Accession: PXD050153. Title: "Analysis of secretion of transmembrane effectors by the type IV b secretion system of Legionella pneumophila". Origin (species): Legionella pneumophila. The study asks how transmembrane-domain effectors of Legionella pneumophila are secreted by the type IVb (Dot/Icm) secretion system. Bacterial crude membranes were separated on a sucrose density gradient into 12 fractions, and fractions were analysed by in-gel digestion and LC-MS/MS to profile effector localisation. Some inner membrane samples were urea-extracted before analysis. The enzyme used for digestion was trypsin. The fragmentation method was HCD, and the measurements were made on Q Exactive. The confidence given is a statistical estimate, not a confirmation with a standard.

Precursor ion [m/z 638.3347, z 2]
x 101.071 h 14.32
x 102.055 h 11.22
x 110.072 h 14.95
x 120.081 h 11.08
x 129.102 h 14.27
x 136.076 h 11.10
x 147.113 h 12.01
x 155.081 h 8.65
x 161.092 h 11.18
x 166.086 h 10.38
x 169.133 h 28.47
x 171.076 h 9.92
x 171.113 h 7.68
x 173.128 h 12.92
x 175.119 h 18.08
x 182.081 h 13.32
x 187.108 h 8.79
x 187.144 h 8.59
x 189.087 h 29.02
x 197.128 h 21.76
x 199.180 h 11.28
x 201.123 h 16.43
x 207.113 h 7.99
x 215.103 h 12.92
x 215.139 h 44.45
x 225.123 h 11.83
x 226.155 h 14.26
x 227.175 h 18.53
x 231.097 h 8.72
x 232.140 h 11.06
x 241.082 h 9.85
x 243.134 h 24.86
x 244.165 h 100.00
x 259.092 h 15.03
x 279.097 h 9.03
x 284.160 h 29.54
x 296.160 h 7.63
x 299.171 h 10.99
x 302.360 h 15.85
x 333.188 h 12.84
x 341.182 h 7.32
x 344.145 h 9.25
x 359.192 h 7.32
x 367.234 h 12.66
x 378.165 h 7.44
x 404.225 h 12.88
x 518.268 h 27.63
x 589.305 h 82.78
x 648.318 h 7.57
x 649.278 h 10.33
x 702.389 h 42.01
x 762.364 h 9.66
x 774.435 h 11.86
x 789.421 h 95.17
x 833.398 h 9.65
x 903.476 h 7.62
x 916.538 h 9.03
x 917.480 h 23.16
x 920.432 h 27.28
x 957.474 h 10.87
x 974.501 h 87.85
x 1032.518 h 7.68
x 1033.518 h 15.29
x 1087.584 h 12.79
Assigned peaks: y1 = 175.119; y2 = 232.140; y3 = 333.188; y4 = 404.225; y5 = 518.268; y6 = 589.305; y7 = 702.389; y8 = 789.421; y9 = 917.480; y10 = 974.501; y11 = 1087.584; b2 = 189.087; b4 = 359.192; y10-NH3 = 957.474; b2-H2O = 171.076; b3-H2O = 284.160; b4-H2O = 341.182; a2 = 161.092; internal LG = 171.113; internal SL-CO = 173.128; internal SL = 201.123; internal LGQ = 299.171; immonium Q = 101.071
Ranked matches:
* TSLGQSIANATGR	very high, 99%
Mods: none; Monoisotopic mass: 1274.6579 Da; Error: -2.4 ppm; Share of listed intensity explained: 48%; Bonds covered: 11 of 12; From protein: Lon protease (lon, A0A128JGR0); Position in protein: 372-384; Residues the ladder does not order: T1-S2